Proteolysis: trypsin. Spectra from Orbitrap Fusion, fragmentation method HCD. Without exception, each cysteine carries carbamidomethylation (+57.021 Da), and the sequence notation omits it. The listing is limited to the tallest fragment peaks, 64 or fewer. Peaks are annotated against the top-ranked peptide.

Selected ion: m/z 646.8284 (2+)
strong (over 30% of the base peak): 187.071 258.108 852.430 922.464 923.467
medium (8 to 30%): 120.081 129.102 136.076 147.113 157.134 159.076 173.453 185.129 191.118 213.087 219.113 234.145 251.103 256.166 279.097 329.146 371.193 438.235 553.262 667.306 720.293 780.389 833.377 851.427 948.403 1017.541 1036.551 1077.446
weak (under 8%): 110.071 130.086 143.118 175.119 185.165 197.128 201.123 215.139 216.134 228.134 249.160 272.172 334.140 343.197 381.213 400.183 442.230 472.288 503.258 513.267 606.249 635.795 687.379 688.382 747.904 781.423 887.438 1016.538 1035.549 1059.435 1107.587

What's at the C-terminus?
Lysine (K).

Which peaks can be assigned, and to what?
120.081 (imm F) | 129.102 (y1-H2O) | 130.086 (y1-NH3) | 147.113 (y1) | 157.134 (int AI-CO) | 159.076 (a2) | 185.129 (int AI) | 187.071 (b2) | 216.134 (y2-H2O) | 228.134 (int IN) | 234.145 (y2) | 256.166 (int AAI) | 258.108 (b3) | 343.197 (a4) | 371.193 (b4) | 381.213 (y3) | 400.183 (int INDG) | 438.235 (y4) | 442.230 (b5) | 513.267 (b6) | 553.262 (y5) | 667.306 (y6) | 780.389 (y7) | 851.427 (y8) | 922.464 (y9) | 1017.541 (y10-H2O) | 1035.549 (y10)

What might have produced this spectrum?
DAAIAAINDGFSK (99%)

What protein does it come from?
Aspartate aminotransferase (aspC, A0AA86ALJ5, Sulfurospirillum multivorans), residues 35 to 47.

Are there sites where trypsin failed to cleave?
It has none.

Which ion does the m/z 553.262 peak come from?
What appears at m/z 553.262 is y5, namely the last 5 residues (DGFSK), charge 1+.